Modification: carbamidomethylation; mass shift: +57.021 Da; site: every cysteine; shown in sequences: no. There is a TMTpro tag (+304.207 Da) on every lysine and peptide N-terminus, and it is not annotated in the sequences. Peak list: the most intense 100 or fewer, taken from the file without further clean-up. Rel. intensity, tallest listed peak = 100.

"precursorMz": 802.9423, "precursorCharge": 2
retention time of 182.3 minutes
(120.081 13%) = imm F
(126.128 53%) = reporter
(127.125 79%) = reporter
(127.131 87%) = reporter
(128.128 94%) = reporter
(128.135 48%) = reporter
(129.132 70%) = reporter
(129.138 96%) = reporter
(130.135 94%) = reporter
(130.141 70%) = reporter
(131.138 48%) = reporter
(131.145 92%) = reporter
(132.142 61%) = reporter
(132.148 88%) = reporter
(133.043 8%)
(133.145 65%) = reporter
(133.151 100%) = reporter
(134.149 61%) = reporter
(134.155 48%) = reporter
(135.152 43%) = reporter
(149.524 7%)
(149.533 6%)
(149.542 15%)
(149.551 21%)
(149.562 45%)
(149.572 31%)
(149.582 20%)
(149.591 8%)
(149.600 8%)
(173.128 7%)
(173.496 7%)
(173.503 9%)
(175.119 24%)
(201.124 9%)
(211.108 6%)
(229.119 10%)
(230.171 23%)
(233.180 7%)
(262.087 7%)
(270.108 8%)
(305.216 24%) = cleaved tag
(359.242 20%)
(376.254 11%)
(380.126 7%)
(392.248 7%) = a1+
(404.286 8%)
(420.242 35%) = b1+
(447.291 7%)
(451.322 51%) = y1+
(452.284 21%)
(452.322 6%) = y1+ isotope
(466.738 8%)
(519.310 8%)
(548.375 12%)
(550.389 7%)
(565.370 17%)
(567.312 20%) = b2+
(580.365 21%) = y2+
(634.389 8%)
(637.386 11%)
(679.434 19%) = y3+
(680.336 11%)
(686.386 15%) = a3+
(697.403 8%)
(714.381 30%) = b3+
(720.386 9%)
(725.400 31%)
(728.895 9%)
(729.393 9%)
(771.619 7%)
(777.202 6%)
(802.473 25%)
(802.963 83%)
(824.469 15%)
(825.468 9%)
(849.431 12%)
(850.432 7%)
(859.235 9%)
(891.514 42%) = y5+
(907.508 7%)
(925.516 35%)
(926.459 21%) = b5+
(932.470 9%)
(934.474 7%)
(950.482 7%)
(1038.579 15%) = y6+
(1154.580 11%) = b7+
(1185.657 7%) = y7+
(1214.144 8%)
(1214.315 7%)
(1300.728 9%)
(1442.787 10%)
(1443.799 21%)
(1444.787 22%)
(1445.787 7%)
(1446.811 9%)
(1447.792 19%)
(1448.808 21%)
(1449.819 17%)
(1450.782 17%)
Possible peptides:
* DFFPDVEK: 99%
PTMs: only the fixed ones
Molecular formula: C63[13C]14H115N11[15N]4O21
Mass error: -2.7 ppm
Explained intensity: 64%
Backbone bonds with an ion: 6 of 7
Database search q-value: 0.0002
From protein: Splicing factor ESS-2 homolog (Ess2, O70279)
Location: 57-64
Species: Mus musculus
Neutral mass: 1603.870 Da
Residues the ladder does not order: P4-D5
Probable second peptide in the scan: SVGDGETVEFDVVEGEK, charge 3, m/z 802.09; its peaks: y3+ (637.386), b5+ (720.386), b6+ (849.431), b7+ (950.482)

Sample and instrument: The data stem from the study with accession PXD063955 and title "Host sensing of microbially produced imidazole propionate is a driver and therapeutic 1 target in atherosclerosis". Derived from Mus musculus. The sample was digested using trypsin. Spectra were acquired by HCD fragmentation; the instrument was Orbitrap Fusion.